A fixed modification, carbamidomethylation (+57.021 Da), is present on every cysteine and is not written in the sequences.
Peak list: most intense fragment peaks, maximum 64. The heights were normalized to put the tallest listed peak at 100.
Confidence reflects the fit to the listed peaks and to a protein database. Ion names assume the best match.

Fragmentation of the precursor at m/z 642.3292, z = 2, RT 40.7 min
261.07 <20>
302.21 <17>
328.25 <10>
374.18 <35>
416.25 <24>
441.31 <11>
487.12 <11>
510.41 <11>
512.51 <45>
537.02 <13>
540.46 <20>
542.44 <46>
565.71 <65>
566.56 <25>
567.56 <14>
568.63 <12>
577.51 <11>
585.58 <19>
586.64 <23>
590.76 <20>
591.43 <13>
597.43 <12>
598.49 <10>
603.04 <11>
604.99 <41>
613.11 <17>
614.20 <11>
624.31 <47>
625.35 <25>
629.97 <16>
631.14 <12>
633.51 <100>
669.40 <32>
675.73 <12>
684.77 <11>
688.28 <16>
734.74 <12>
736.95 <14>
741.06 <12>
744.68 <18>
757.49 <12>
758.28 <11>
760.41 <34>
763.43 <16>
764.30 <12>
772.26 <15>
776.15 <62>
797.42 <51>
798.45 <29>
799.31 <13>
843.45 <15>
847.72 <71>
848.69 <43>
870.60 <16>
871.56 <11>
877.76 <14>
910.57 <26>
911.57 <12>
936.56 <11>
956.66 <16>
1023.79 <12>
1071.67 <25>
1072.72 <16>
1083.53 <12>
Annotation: y3 +DHG 328.25; y4 +I 441.31; y5 +V 540.46; y6 +E 669.40; y7 +K 797.42; y8 +L 910.57; y9 +L 1023.79; y9++ 512.51; b2 +ME 261.07; b3 +L 374.18; b7 843.45; b8 +I 956.66; b9 +D 1071.67; b10++ +H 604.99; b5-H2O 597.43; p-H2O++ 633.51; y7 M+1 798.45; y8 M+1 911.57; b9 M+1 1072.72
Best match: MELLKEVIDHG - 90%
Modified residues: none; Chemical formula: C56H94N14O18S; Share of listed intensity explained: 36%; Bond coverage: 9 of 10; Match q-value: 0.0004

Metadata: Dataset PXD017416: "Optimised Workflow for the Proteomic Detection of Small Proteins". Organism(s): Bacillus subtilis subsp. subtilis str. 168. The sample: strain: 168 trp+; material: cells (intracellular proteins); extract: Arg-C digest; method: LTQ Orbitrap Elite, CID. Fragmentation: CID. Fragment m/z values are accurate only to about 0.5.